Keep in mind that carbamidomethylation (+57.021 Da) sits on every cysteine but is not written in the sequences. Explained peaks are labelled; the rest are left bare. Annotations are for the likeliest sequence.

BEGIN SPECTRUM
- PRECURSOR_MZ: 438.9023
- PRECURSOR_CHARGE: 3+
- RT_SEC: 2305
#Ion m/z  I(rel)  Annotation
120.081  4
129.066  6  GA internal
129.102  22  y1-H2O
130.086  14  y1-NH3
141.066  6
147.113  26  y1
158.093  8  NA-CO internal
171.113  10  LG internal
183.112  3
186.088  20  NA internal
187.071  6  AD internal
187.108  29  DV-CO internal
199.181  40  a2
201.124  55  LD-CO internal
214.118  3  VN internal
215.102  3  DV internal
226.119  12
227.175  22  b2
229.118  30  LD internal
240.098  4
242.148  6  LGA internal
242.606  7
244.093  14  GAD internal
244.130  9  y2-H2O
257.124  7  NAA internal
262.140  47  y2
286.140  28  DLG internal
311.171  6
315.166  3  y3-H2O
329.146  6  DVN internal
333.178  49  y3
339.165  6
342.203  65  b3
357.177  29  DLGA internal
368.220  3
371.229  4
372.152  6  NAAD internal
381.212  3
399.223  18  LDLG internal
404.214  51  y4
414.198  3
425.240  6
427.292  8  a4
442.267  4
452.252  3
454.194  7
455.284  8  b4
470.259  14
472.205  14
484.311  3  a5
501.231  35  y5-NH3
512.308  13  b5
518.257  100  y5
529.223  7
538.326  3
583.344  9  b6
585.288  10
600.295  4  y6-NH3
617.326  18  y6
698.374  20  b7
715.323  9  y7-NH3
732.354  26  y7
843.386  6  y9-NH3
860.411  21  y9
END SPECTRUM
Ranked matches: {"LLDLGADVNAADK": 0.99}
Molecular formula: C56H95N15O21
Matched intensity: 88%
Protein: Ankyrin repeat and SOCS box protein 6 (ASB6, Q9NWX5)

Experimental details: The material is from Homo sapiens. Protease for the digest: trypsin. These are HCD spectra.